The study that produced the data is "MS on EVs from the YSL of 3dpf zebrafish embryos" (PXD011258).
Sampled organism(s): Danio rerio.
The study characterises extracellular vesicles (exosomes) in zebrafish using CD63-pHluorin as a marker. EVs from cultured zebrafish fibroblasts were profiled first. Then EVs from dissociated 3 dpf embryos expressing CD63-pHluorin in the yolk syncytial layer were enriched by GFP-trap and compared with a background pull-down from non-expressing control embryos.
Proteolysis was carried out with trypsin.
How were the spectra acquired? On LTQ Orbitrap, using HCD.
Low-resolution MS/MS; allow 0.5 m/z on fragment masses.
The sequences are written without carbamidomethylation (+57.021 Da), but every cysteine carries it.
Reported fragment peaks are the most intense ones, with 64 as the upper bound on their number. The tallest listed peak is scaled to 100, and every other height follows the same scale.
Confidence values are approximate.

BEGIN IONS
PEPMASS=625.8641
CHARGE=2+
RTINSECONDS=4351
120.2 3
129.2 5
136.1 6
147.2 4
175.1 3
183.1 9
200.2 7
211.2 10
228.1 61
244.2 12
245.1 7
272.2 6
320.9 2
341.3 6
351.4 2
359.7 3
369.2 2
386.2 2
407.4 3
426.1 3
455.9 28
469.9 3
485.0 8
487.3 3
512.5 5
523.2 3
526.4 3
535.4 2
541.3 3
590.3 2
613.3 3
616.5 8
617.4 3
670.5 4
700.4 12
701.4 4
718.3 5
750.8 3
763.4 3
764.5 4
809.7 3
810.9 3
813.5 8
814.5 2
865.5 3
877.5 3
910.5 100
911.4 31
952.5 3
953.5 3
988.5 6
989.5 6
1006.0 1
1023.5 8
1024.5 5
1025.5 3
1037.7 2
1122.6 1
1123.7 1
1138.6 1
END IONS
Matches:
  LNIPLSQVNPR: very strong, 99%
Formula: C55H95N17O16; Calculated mass: 1249.7143 Da; Precursor error: -0.5 ppm; Bond coverage: 8 of 10; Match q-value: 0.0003; Protein match: Sodium/potassium-transporting ATPase subunit alpha (atp1a2a, Q9DGL5); Neutral mass: 1249.714 Da
Interpreted peaks:
m/z 175.1: y1
m/z 200.2: a2
m/z 211.2: b2-NH3
m/z 228.1: b2
m/z 272.2: y2
m/z 341.3: b3
m/z 369.2: y3-NH3
m/z 386.2: y3
m/z 407.4: y7++
m/z 455.9: y8++
m/z 613.3: y5
m/z 700.4: y6
m/z 701.4: y6 M+1
m/z 813.5: y7
m/z 814.5: y7 M+1
m/z 865.5: b8
m/z 910.5: y8
m/z 911.4: y8 M+1
m/z 1023.5: y9
m/z 1024.5: y9 M+1